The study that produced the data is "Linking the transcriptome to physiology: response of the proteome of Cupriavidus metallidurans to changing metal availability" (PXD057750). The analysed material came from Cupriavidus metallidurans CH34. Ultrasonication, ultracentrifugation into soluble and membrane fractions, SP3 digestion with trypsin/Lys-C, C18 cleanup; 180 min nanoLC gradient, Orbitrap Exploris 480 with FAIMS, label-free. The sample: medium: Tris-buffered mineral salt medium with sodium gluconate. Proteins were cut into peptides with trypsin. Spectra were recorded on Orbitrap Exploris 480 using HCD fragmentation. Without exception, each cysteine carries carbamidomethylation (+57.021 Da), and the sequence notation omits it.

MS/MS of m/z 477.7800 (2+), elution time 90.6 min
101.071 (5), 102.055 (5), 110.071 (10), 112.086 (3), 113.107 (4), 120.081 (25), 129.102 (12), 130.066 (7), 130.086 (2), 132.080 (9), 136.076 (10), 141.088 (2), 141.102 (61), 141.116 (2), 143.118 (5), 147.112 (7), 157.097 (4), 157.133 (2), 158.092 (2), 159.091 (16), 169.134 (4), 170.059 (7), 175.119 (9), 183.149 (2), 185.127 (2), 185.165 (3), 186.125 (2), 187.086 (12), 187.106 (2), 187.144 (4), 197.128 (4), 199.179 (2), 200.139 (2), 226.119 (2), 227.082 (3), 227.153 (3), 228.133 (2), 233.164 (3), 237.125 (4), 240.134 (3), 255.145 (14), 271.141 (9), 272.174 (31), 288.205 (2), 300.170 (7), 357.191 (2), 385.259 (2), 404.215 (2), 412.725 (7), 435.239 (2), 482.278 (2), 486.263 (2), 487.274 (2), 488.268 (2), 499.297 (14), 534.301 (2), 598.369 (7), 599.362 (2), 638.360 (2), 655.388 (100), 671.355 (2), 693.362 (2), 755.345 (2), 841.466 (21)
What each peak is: 175.119 [y1 +R]; 272.174 [y2 +P]; 385.259 [y3 +L]; 499.297 [y4 +N]; 598.369 [y5 +V]; 655.388 [y6 +G]; 841.466 [y7 +W]; 300.170 [b2 +LW]; 357.191 [b3 +G]; 158.092 [y1-17]; 255.145 [y2-17]; 482.278 [y4-17]; 638.360 [y6-17]; 412.725 [y7-17^2]; 129.102 [internal GV-28]; 157.097 [internal GV]; 200.139 [internal NL-28]; 228.133 [internal NL]; 271.141 [internal GVN]; 112.086 [R-17 immonium]; 159.091 [W immonium]
Likeliest peptide: LWGVNLPR
Estimated confidence: 99%
Elemental formula: C45H71N13O10 | Calculated monoisotopic mass: 953.5447 Da | Precursor mass error: +0.8 ppm | Share of listed intensity explained: 53% | Cleavages seen: 7 of 7 | Protein's organism: Cupriavidus metallidurans | Neutral mass: 953.545 Da | Stretches of unproven order: none